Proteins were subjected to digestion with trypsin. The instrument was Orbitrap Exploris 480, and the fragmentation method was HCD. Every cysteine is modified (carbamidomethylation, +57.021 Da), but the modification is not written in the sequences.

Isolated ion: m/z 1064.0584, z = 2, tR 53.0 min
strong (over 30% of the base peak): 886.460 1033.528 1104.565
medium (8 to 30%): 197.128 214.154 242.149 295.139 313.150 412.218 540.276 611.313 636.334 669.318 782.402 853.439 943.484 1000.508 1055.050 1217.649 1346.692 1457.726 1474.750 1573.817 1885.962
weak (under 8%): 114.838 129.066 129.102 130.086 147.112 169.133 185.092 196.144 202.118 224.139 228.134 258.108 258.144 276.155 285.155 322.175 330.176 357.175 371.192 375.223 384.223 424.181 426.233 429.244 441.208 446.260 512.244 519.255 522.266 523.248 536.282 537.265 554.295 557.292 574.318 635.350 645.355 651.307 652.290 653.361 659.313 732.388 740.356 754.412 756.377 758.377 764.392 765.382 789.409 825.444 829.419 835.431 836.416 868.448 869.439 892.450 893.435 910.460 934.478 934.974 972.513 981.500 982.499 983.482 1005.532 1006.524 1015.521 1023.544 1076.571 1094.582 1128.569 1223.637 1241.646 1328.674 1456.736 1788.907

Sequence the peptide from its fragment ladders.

Neutral precursor mass: 2126.102 Da, from m/z 1064.0584 at charge 2+.

y ladder (C-terminus first), start = water + proton (19.018):
y1 147.112: +128.094 = K
y2 276.155: +129.043 = E
y3 375.223: +99.068 = V
y4 446.260: +71.037 = A
y5 574.318: +128.058 = Q
y6 645.355: +71.037 = A
y7 732.388: +87.033 = S
y8 789.409: +57.021 = G
y9 886.460: +97.051 = P
y10 1033.528: +147.068 = F
y11 1104.565: +71.037 = A
y12 1217.649: +113.084 = L/I
y13 1346.692: +129.043 = E
y14 1474.750: +128.058 = Q
y15 1573.817: +99.067 = V
y17 1788.907: +215.090 = a gap that may be N + T, or Q + S (this step gives no order)
y18 1885.962: +97.055 = P
Taking the last y ion from MH+ leaves 241.15 = a gap that may be L/I + Q (this step gives no order)

Starting from a proton (1.007), the b series reads from the N-terminus:
b2 242.149: +241.142 = a gap that may be L/I + Q (this step gives no order)
b4 426.233: +184.084 = a gap that may be P + S (this step gives no order)
b5 554.295: +128.062 = Q
b6 653.361: +99.066 = V
b8 910.460: +257.099 = a gap that may be A + W, or C(+57.02) + P, or E + Q (this step gives no order)
b9 1023.544: +113.084 = L/I
b10 1094.582: +71.038 = A
b11 1241.646: +147.064 = F

The complement of y 1788.907 lies 87.02 from b 426.233: S

The steps fix {241.142}PSQVQELAFPGSAQAVEK, where a mass stands for residues that they leave open. Any L could be I.

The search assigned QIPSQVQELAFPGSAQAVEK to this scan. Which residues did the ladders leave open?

241.142 Da is QI, whose residues add up to 241.143.
Total: 2126.101 Da calculated, 2126.102 Da from the precursor.

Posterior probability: 99%
Annotation: 147.112: y_1 | 276.155: y_2 | 375.223: y_3 | 446.260: y_4 | 574.318: y_5 | 645.355: y_6 | 732.388: y_7 | 789.409: y_8 | 886.460: y_9 | 1033.528: y_10 | 1104.565: y_11 | 1217.649: y_12 | 1346.692: y_13 | 1474.750: y_14 | 1573.817: y_15 | 1788.907: y_17 | 1885.962: y_18 | 943.484: y_18^2 | 242.149: b_2 | 426.233: b_4 | 554.295: b_5 | 653.361: b_6 | 910.460: b_8 | 1023.544: b_9 | 1094.582: b_10 | 1241.646: b_11 | 129.102: y_1-18 | 130.086: y_1-17 | 258.144: y_2-18 | 557.292: y_5-17 | 868.448: y_9-18 | 869.439: y_9-17 | 1015.521: y_10-18 | 1328.674: y_13-18 | 1456.736: y_14-18 | 1457.726: y_14-17 | 934.478: y_18-18^2 | 934.974: y_18-17^2 | 224.139: b_2-18 | 322.175: b_3-17 | 536.282: b_5-18 | 537.265: b_5-17 | 635.350: b_6-18 | 636.334: b_6-17 | 764.392: b_7-17 | 892.450: b_8-18 | 893.435: b_8-17 | 1005.532: b_9-18 | 1006.524: b_9-17 | 1076.571: b_10-18 | 1223.637: b_11-18 | 214.154: a_2 | 1055.050: p-18^2 | 185.092: internal PS | 228.134: internal QV | 258.108: internal QE | 295.139: internal PSQ-18 | 313.150: internal PSQ | 357.175: internal VQE | 371.192: internal QEL | 412.218: internal PSQV | 441.208: internal PGSAQ | 512.244: internal PGSAQA | 540.276: internal PSQVQ | 669.318: internal PSQVQE